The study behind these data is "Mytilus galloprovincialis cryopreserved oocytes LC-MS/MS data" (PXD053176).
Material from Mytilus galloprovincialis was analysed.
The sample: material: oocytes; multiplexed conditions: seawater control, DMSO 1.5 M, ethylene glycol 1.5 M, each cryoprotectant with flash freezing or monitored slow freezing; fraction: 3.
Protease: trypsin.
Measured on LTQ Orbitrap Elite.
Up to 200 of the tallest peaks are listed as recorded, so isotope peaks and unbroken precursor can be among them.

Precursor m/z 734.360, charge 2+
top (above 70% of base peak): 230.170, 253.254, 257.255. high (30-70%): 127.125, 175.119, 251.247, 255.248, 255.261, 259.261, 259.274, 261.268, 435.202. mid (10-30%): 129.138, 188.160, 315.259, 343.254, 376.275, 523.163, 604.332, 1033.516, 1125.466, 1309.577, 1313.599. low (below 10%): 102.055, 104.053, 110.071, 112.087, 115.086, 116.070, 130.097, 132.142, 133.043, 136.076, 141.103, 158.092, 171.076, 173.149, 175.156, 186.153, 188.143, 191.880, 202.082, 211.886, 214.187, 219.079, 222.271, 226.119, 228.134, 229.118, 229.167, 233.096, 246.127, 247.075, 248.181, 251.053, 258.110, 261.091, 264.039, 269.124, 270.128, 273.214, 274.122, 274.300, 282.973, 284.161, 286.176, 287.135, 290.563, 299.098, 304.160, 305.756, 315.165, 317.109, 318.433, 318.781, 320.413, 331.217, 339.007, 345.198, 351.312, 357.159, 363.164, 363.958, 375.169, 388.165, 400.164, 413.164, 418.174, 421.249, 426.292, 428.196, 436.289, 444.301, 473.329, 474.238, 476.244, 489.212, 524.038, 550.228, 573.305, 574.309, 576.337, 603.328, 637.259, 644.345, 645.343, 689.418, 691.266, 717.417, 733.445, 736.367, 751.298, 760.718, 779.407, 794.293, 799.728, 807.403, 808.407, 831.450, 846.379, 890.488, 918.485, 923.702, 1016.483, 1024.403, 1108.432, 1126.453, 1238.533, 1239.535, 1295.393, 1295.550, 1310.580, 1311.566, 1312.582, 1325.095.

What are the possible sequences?
#1 [+229.1629]-ITC[+57.0215]LNSDMER (prob. 99%)

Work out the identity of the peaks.
intact tag (230.170), reporter (127.125), y1 (175.119), y3 (435.202), reporter (129.138), a1 (315.259), b3 (604.332), b7 (1033.516), b1 (343.254), y9 (1125.466), b2 (444.301), b4 (717.417), a3 (576.337), y2-17 (287.135), y6 (751.298), y1-17 (158.092), a4 (689.418), y8 (1024.403), b5 (831.450), y5 (637.259), immonium M (104.053), immonium C(cam) (133.043), y4 (550.228), internal-NSD (317.109), y2 (304.160), immonium R-17 (112.087), internal-TC[+57.0215]L (375.169), immonium E (102.055), y3-17 (418.174), y9-17 (1108.432), internal-TC[+57.0215]L-18 (357.159), b6 (918.485), b7-17 (1016.483), y7-18 (846.379), internal-C[+57.0215]LN (388.165), b2-18 (426.292), internal-TC[+57.0215]LN (489.212), internal-LNS (315.165), internal-NSD-18 (299.098)

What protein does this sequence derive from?
Nuclear pore complex protein Nup62 (MGAL_10B093060, A0A8B6BKB3), residues 424 to 433.